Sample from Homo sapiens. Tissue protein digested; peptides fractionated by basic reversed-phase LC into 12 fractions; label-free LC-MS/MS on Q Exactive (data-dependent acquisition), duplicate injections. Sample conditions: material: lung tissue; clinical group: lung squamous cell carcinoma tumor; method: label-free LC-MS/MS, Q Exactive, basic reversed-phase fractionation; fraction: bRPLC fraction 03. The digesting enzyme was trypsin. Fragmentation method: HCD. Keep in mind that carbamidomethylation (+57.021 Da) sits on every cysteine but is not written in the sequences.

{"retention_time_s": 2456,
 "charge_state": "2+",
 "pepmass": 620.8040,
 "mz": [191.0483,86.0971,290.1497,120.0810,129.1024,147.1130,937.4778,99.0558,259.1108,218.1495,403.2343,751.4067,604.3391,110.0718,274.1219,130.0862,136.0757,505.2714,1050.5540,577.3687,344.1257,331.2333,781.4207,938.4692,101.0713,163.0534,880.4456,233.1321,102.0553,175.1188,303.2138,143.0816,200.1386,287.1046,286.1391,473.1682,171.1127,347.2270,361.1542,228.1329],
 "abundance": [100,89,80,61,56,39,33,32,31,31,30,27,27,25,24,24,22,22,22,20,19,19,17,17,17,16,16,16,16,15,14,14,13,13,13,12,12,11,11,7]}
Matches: {"[+43.0058]-M[+15.9949]IGEFVSDRK": "99%"}
Mods: carbamylation on the N-terminus and oxidation on M1
Elemental formula: C52H85N15O18S
Calculated mass: 1239.5918 Da
Backbone bonds with an ion: 8 of 9
Protein match: Golgi-specific brefeldin A-resistance guanine nucleotide exchange factor 1 (GBF1, Q92538)
Location: 751-760
Assigned peaks: b1 (191.0483) | imm. L/I (86.0971) | imm. F (120.0810) | y1-18 (129.1024) | y1 (147.1130) | y8 (937.4778) | y6 (751.4067) | y5 (604.3391) | y1-17 (130.0862) | y4 (505.2714) | y9 (1050.5540) | a1 (163.0534) | y7 (880.4456) | imm. E (102.0553) | y2 (303.2138) | internal-IG (171.1127) | b3 (361.1542)